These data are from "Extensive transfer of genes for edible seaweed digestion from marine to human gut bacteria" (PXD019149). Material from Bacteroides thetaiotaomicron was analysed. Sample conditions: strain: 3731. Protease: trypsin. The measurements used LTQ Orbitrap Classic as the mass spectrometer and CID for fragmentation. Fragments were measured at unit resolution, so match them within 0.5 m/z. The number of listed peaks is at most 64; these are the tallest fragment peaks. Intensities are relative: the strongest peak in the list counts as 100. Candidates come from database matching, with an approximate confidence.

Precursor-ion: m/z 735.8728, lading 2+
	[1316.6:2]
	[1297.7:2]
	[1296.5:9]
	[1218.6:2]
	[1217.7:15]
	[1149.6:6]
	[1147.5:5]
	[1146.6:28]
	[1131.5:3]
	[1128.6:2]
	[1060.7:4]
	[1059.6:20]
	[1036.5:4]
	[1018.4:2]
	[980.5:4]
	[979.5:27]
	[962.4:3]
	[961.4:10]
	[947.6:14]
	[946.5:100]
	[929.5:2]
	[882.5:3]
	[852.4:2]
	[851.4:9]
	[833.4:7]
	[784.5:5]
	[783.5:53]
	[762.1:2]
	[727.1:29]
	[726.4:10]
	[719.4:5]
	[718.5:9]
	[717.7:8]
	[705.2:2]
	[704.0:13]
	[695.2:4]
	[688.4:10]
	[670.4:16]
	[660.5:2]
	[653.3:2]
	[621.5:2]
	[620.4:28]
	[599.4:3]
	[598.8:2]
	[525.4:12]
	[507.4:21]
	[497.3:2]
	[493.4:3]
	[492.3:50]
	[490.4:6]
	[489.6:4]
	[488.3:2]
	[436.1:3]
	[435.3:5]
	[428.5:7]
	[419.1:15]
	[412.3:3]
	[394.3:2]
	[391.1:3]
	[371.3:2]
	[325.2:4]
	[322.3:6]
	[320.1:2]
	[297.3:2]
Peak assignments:
946.5,y7
783.5,y6
492.3,y4
727.1,precursor-H2O++
1146.6,y9
620.4,y5
979.5,b9
507.4,b6-H2O
1059.6,y8
670.4,b7-H2O
1217.7,y10
947.6,y7 iso1
525.4,b6
688.4,b7
961.4,b9-H2O
851.4,b8
1296.5,b12
833.4,b8-H2O
322.3,y2
1149.6,b11
1147.5,y9 iso1
784.5,y6 iso1
435.3,y3
980.5,b9 iso1
325.2,b4
1060.7,y8 iso1
1036.5,b10
412.3,b5
493.4,y4 iso1
929.5,y7-NH3
1218.6,y10 iso1
1297.7,b12 iso1
297.3,a4
394.3,b5-H2O
621.5,y5 iso1
497.3,a6
660.5,a7
1128.6,y9-H2O
852.4,b8 iso1
Best candidate: GPVASIYYQGLM[+15.9949]R
ID confidence: 99%
Modified residues: oxidation on M12
Molecular formula: C66H103N17O19S
Precursor error: -1.8 ppm
Explained intensity: 82%
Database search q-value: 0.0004
Measured neutral mass: 1469.731 Da